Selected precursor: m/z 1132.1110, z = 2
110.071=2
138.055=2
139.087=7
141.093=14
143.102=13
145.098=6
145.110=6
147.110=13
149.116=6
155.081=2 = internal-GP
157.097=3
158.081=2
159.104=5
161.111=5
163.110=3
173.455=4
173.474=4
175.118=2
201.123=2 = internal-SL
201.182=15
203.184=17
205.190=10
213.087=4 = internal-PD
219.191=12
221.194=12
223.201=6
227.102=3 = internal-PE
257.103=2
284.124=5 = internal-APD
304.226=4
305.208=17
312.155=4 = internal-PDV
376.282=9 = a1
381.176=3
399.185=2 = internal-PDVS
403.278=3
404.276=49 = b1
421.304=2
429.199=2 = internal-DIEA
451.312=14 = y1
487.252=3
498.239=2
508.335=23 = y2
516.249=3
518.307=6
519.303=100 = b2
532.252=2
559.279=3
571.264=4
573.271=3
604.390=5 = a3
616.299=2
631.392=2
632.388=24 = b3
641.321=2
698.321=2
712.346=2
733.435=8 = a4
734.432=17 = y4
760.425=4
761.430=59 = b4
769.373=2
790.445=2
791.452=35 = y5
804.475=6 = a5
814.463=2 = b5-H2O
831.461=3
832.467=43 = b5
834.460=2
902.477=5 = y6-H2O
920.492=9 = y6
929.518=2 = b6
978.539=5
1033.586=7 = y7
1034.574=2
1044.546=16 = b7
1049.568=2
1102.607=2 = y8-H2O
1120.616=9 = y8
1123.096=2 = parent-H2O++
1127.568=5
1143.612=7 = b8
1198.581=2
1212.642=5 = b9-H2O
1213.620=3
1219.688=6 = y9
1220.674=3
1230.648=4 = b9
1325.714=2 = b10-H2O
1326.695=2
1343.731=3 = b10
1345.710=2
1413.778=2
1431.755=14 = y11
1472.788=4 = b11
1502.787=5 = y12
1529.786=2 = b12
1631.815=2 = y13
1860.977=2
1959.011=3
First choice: [+304.2054]-VDIEAPDVSLEGPEGK[+304.2054], probability 99%
Formula: C85[13C]14H163N23[15N]2O34 | Monoisotopic mass: 2262.2205 Da | Error: -5.7 ppm | Share of listed intensity explained: 65% | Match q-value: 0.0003 | Observed mass: 2262.207 Da

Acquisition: The sample comes from Sus scrofa domesticus. Sample conditions: run type: fraction series; strain: Duroc x Landrace x Large White crossbred; material: longissimus dorsi skeletal muscle; multiplexed diets: control (1.31% lysine), lysine deficiency (0.83% lysine), lysine rescue, pooled reference; fraction: 8. Digestion was done with trypsin. Instrument and fragmentation method: Orbitrap Fusion, HCD.